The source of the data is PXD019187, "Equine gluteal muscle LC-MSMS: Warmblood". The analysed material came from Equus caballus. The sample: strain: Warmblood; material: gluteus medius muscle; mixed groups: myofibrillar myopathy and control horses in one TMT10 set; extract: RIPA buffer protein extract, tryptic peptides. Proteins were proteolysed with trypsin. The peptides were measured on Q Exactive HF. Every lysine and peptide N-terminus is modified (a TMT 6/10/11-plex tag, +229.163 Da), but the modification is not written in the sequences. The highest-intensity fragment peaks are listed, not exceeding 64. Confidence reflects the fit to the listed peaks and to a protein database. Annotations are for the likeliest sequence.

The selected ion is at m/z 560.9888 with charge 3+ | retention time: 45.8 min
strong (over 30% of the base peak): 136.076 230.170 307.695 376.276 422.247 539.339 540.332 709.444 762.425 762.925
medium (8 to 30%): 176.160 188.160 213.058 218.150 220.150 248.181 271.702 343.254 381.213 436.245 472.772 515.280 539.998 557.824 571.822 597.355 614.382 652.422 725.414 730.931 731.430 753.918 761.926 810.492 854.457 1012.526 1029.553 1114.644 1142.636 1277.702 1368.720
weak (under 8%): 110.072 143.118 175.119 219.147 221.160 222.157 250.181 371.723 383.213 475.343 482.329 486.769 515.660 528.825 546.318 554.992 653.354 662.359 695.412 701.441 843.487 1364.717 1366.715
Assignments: 376.28 (y1 +K), 539.34 (y2 +Y), 652.42 (y3 +L), 709.44 (y4 +G), 810.49 (y5 +T), 343.25 (b1 +L), 250.18 (b2++ +R), 614.38 (b3 +D), 307.70 (b3++), 371.72 (b4++ +Q), 436.25 (b5++ +E), 486.77 (b6++ +T), 1029.55 (b7 +G), 515.28 (b7++), 1142.64 (b8 +L), 571.82 (b8++), 653.35 (b9++ +Y), 482.33 (b2-NH3), 597.36 (b3-NH3), 725.41 (b4-NH3), 854.46 (b5-NH3), 1012.53 (b7-NH3), 1114.64 (a8), 554.99 (p-H2O+++), 136.08 (imm Y), 230.17 (cleaved tag)
Best match: LRDQETGLYK (99%)
Elemental formula: C69[13C]8H127N17[15N]2O22
Calculated mass: 1679.9612 Da
Share of listed intensity explained: 56%
Observed mass: 1679.945 Da